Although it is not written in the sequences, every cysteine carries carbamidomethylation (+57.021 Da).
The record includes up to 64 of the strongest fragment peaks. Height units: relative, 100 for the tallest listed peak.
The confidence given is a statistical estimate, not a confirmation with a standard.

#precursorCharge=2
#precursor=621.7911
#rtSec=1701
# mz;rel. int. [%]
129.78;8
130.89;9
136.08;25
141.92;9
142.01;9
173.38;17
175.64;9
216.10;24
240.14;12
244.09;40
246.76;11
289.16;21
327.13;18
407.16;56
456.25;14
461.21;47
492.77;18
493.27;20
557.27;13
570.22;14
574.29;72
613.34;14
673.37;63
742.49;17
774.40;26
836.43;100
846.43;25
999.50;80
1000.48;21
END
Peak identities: imm Y = 136.08; a2+ = 216.10; b2+ = 244.09; y2+ = 289.16; int YY = 327.13; b3+ = 407.16; y4+ = 461.21; y5-NH3+ = 557.27; b4+ = 570.22; y5+ = 574.29; y6+ = 673.37; y7+ = 836.43; y8+ = 999.50
Match: NEYYVLGDNR 99%
Observed mass: 1241.568 Da; Order not shown by the fragments: N1-E2, G7-D8, N9-R10

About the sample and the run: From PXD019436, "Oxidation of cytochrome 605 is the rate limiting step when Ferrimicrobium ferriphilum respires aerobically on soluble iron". Material from Ferrimicrobium acidiphilum DSM 19497 was analysed. Recorded for this sample: strain: DSM 19497; material: cells. The digestion used trypsin. Instrument: Orbitrap Fusion; fragmentation: HCD.